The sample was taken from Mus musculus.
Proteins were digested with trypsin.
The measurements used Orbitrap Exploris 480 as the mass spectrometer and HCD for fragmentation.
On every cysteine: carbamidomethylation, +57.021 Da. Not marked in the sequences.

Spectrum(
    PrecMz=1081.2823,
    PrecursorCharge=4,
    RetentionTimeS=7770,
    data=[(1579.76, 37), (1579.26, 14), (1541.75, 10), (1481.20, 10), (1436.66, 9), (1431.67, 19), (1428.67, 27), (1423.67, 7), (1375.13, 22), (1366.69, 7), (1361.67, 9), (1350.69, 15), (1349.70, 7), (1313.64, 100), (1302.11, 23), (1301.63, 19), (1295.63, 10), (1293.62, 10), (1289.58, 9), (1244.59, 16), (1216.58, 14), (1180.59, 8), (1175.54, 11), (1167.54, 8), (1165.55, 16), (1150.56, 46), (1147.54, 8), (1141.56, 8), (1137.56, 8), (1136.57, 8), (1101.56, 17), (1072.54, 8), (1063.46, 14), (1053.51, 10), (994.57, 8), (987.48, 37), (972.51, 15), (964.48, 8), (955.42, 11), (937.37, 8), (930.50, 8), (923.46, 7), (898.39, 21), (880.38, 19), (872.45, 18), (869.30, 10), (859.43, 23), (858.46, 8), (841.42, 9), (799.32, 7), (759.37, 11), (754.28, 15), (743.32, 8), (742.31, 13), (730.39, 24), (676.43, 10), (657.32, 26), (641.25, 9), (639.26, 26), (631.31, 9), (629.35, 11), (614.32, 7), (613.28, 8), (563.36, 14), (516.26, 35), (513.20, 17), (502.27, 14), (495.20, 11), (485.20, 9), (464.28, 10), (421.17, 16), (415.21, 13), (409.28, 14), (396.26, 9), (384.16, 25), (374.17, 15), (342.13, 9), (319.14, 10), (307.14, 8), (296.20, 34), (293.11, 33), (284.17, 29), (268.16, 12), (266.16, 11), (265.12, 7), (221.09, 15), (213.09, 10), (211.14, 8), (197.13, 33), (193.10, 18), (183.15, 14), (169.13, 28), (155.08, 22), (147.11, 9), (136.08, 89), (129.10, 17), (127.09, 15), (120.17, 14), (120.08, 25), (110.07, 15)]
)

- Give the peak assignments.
  y1 +K 147.11, y2 +H 284.17, y3 +M 415.21, y4 +T 516.26, y5 +I 629.35, y6 +T 730.39, y7 +E 859.43, y8 +L 972.51, y9 +E 1101.56, y10 +D 1216.58, y11 +P 1313.64, y11++ 657.32, y12 +D 1428.67, y13 +L 1541.75, y19++ 1150.56, y21++ +GM 1244.59, y22++ +N 1301.63, y23++ +F 1375.13, y24++ +L 1431.67, y25++ +V 1481.20, y27++ +PV 1579.26, b2 +GY 221.09, b3 +Y 384.16, b4 +E 513.20, b5 +Q 641.25, b6 +T 742.31, b7 +G 799.32, b8 +V 898.39, b9 +G 955.42, b11 +PL 1165.55, b13 +PV 1361.67, y1-H2O 129.10, y2-H2O 266.16, y7-H2O 841.42, y11-H2O 1295.63, y19-H2O++ 1141.56, b8-H2O 880.38, b11-H2O 1147.54, a2 193.10, a4 485.20, a11 1137.56, int GP-CO 127.09, int GP 155.08, int PV-CO 169.13, int PL-CO 183.15, int PV 197.13, int PL 211.14, int DP 213.09, int YE-CO 265.12, int GPL 268.16, int YE 293.11, int PVV 296.20, int FNG 319.14, int PDE 342.13, int PFE 374.17, int LPVV 409.28, int YEQ 421.17, int PFEK 502.27, int PFEKE 631.31, int PFEKEQ 759.37, imm H 110.07, imm F 120.08, imm Y 136.08, y27++ isotope 1579.76

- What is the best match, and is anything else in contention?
  GYYEQTGVGPLPVVLFNGMPFEKEQLDPDELETITMHK
How sure: near certain
Other candidates: none in contention

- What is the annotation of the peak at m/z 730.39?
  The peak at m/z 730.39 belongs to y6, i.e. the last 6 residues (TITMHK), charge 1+.

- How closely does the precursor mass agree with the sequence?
  The error is +0.9 ppm, given a calculated m/z of 1081.2814.

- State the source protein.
  UDP-glucose:glycoprotein glucosyltransferase 1 (Uggt1, Q6P5E4), residues 621 to 658.